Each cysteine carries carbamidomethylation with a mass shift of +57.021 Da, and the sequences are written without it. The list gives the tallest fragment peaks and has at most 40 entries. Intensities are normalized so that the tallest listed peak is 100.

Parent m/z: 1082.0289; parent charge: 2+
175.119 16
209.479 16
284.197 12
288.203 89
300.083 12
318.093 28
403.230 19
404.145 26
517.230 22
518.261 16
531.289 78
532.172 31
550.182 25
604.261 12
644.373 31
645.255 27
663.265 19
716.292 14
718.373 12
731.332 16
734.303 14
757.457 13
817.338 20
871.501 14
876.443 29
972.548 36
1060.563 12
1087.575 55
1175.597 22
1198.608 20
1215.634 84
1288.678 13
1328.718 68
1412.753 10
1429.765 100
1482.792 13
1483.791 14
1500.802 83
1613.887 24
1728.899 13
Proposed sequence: DSDMTLATLQDTNLIGADLR
Chance of being right: 99%
Competing matches: none in contention
Formula: C89H151N25O35S; Theoretical neutral mass: 2162.0525 Da; Matched intensity: 81%; Source protein: Uncharacterized protein slr1819 (slr1819, P73709); Species: Synechocystis sp.; Observed mass: 2162.043 Da
Marked peaks: 1429.765: y13, 288.203: y2, 1215.634: y11, 1500.802: y14, 531.289: y5, 1328.718: y12, 1087.575: y10, 972.548: y9, 644.373: y6, 532.172: b5-H2O, 318.093: b3, 645.255: b6-H2O, 550.182: b5, 1613.887: y15, 817.338: b8-H2O, 1198.608: y11-NH3, 403.230: y3, 663.265: b6, 175.119: y1, 1483.791: y14-H2O isotope, 871.501: y8, 734.303: b7, 716.292: b7-H2O, 1482.792: y14-H2O, 757.457: y7, 300.083: b3-H2O, 284.197: internal LIG

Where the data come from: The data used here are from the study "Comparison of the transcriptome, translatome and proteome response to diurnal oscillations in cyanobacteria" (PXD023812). The sample derives from Synechocystis sp. PCC 6803 substr. GT-I. Conditions of this sample: strain: PCC 6803 substrain GT-I; material: cells; medium: BG-11; setting: turbidostat photobioreactor, artificial day-night light regime, 7% CO2. Protein digestion was performed with trypsin. Fragmentation was carried out by HCD, with Q Exactive HF as the instrument.